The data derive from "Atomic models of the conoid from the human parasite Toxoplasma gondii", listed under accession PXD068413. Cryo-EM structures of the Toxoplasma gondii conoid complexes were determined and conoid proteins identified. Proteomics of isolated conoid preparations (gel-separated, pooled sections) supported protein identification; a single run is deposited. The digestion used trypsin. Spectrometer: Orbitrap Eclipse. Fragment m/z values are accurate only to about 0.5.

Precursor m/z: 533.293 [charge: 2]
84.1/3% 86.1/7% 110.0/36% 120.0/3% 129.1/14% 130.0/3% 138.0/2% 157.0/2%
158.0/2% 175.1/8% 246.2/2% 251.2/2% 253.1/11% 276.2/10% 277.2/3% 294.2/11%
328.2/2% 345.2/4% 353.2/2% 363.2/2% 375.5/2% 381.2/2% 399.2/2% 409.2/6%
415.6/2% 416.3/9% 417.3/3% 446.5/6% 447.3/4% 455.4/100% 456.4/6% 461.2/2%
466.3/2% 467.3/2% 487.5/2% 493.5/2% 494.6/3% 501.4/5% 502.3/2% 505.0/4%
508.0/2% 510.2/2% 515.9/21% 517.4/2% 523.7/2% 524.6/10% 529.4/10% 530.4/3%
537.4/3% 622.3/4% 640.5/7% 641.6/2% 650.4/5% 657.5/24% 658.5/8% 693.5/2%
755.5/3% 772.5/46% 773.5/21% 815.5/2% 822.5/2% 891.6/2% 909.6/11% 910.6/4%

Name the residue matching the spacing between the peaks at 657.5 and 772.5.
The peaks are 115.0 apart, matching aspartate (D) with residue mass 115.0.

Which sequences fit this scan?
{"GVHDQLAGLR": "secure"}

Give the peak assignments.
86.1,imm. L/I
110.0,imm. H
129.1,a2
157.0,b2
175.1,y1
276.2,b3-H2O
294.2,b3
345.2,y3
381.2,a4
399.2,y4-NH3
409.2,b4
416.3,y4
417.3,y4 M+1
455.4,y8(2+)
505.0,y9(2+)
524.6,precursor-H2O(2+)
529.4,y5
530.4,y5 M+1
537.4,b5
640.5,y6-NH3
641.6,y6-NH3 M+1
650.4,b6
657.5,y6
658.5,y6 M+1
755.5,y7-NH3
772.5,y7
773.5,y7 M+1
909.6,y8
910.6,y8 M+1

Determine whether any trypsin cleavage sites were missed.
No missed sites.

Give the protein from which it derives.
G protein gamma domain-containing protein (TGME49_252880, S8FDT0), residues 810 to 819.

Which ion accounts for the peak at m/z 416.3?
The signal at m/z 416.3 corresponds to y4, namely the last 4 residues (AGLR), charge 1+.